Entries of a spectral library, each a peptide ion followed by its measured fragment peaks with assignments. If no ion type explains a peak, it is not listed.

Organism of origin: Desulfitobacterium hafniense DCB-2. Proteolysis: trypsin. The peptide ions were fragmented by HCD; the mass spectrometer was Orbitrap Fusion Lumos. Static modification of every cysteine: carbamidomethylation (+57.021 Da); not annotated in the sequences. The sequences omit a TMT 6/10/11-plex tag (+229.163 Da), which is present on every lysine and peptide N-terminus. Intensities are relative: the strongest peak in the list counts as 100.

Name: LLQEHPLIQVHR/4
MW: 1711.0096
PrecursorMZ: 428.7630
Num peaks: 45
101.07 10 imm Q
102.06 5 imm E
110.07 100 imm H
156.59 9 y2++
158.09 7 y1-NH3+
175.12 61 y1+
183.15 43 int PL-CO
211.15 24 int PL
230.17 22 tag ion
235.12 10 int HP
237.14 8 int VH
242.15 4 int LQ
249.10 6 int EH-H2O
267.11 7 int EH
294.17 6 y2-H2O+
295.15 16 y2-NH3+
312.18 46 y2+
315.26 15 a1+
343.26 46 b1+
365.20 4 int QVH
394.22 4 y3-NH3+
411.25 34 y3+
416.75 4 b5-H2O++
417.24 4 b5-NH3++
425.76 77 b5++
452.29 4 int PLIQ
456.34 42 b2+
474.28 20 b6++
521.30 4 y4-H2O+
522.28 30 y4-NH3+
530.83 19 b7++
539.31 27 y4+
556.41 8 a3+
584.40 47 b3+
635.37 4 y5-NH3+
652.39 23 y5+
685.45 22 a4+
696.42 5 b4-NH3+
713.45 94 b4+
748.45 4 y6-NH3+
765.48 16 y6+
822.51 11 a5+
845.51 4 y7-NH3+
850.51 34 b5+
862.53 12 y7+
Confidence: very high, 99%

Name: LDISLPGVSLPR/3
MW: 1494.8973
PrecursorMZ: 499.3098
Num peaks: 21
155.08 25 int PG
175.12 15 y1+
230.17 41 tag ion
255.15 28 y2-NH3+
272.17 16 y2+
315.26 6 a1+
341.18 7 int PGVS
343.26 20 b1+
363.22 19 y7++
458.28 78 b2+
472.29 46 y4+
571.37 41 b3+
628.38 96 y6+
630.41 9 a4+
640.39 62 b4-H2O+
658.40 100 b4+
725.43 77 y7+
743.49 14 a5+
753.48 5 b5-H2O+
771.48 11 b5+
925.56 8 b7+
Confidence: very high, 99%

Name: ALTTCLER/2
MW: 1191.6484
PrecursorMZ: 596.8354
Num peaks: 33
102.06 5 imm E
112.09 7 imm R-NH3
133.04 29 imm C(cam)
158.09 15 y1-NH3+
175.12 100 y1+
215.14 5 int LT
230.17 71 tag ion
243.14 8 int LE
262.09 10 int TC
273.21 23 a1+
287.14 12 y2-NH3+
301.21 46 b1+
304.16 8 y2+
386.30 10 a2+
400.22 9 y3-NH3+
403.17 5 int CLE
414.29 30 b2+
417.25 10 y3+
487.35 5 a3+
497.33 8 b3-H2O+
515.34 32 b3+
577.28 5 y4+
587.83 8 precursor-H2O++
616.39 36 b4+
678.33 13 y5+
748.43 26 a5+
758.41 12 b5-H2O+
776.42 51 b5+
779.38 24 y6+
861.51 7 a6+
889.51 18 b6+
892.46 29 y7+
1018.54 13 b7+
Confidence: very high, 99%